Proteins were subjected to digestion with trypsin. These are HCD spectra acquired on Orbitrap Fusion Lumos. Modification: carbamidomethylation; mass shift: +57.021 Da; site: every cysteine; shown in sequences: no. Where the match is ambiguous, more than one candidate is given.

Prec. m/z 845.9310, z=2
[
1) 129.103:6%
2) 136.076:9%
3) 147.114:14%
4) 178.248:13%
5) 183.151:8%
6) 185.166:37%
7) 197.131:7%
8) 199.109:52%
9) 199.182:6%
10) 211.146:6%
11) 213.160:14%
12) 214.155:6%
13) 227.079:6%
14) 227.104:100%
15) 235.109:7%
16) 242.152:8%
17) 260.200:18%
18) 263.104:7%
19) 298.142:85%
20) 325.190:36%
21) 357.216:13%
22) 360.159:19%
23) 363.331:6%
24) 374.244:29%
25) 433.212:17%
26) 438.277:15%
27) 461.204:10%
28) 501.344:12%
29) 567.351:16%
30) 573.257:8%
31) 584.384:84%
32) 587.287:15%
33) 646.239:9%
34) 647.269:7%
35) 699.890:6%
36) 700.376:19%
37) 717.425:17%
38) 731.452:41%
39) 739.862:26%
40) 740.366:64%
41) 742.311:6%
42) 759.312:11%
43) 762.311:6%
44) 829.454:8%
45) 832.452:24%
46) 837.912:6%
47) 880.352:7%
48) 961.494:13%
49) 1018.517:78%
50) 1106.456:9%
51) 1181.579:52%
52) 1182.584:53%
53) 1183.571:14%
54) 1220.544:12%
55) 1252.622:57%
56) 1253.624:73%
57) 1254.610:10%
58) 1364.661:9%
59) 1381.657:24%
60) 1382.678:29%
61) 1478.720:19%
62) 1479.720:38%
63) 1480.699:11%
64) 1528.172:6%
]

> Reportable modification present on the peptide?
The answer is no.

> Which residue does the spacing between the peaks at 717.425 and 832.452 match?
Taking the difference yields 115.027, in agreement with aspartate (D), residue mass 115.027.

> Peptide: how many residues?
The peptide has 15 residues.

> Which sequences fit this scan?
LVPEAYGEDSEQLLK, 0.99

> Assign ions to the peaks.
147.114 y(1) +K | 260.200 y(2) +L | 501.344 y(4) +QL | 717.425 y(6) +SE | 832.452 y(7) +D | 961.494 y(8) +E | 1018.517 y(9) +G | 1181.579 y(10) +Y | 1252.622 y(11) +A | 1381.657 y(12) +E | 1478.720 y(13) +P | 739.862 y(13)^2 | 213.160 b(2) +LV | 129.103 y(1)-H2O | 185.166 a(2) | 298.142 int. PEA | 647.269 int. PEAYGE | 136.076 immonium Y | 1182.584 y(10) M+1 | 1253.624 y(11) M+1

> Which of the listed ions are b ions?
b2.